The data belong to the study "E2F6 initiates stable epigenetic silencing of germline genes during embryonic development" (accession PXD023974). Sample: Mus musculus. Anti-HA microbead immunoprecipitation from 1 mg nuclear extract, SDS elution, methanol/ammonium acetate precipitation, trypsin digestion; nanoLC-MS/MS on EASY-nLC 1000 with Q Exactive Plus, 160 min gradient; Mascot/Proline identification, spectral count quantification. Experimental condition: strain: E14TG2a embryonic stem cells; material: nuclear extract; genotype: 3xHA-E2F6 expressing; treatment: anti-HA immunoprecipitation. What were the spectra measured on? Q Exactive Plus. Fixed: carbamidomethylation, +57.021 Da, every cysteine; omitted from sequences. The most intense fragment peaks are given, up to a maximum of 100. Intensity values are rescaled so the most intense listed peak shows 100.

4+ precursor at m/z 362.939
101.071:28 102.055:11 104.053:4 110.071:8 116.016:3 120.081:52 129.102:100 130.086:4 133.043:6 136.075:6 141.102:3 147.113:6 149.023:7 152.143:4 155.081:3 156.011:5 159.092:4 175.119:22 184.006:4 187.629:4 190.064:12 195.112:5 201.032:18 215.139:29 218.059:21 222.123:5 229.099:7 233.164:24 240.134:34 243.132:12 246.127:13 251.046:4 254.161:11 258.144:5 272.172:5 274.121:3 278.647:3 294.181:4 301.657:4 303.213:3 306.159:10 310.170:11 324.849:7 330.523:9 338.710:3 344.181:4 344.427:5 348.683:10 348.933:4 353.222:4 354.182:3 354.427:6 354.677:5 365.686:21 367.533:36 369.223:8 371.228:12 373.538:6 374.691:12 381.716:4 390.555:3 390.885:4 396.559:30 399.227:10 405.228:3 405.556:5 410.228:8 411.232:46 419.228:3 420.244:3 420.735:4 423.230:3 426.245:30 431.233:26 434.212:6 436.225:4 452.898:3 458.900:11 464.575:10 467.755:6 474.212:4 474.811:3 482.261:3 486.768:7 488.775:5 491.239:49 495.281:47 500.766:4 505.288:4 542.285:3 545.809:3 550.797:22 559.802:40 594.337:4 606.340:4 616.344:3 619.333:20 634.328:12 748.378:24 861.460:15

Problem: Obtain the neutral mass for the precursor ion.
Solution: 1447.727 Da = 4 × (m/z − 1.00728).

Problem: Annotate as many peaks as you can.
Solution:
mz,ion
175.12,y1 +R
306.16,y2 +M
491.24,y4 +GQ
619.33,y5 +K
310.17,y5^2+
748.38,y6 +E
374.69,y6^2+
861.46,y7 +I
431.23,y7^2+
495.28,y8^2+ +K
330.52,y8^3+
559.80,y9^2+ +E
373.54,y9^3+
616.34,y10^2+ +L
411.23,y10^3+
464.58,y11^3+ +C
348.68,y11^4+
218.06,b2 +GC
474.21,y4-NH3
301.66,y5-NH3^2+
365.69,y6-H2O^2+
486.77,y8-NH3^2+
550.80,y9-H2O^2+
190.06,a2
353.22,int(LEK-H2O)
371.23,int(LEK)
101.07,Q immonium
102.06,E immonium
104.05,M immonium
133.04,C(cam) immonium
348.93,y11^4+ isotope

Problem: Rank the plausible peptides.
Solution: GCLEKIEKGQMR
Certainty: confident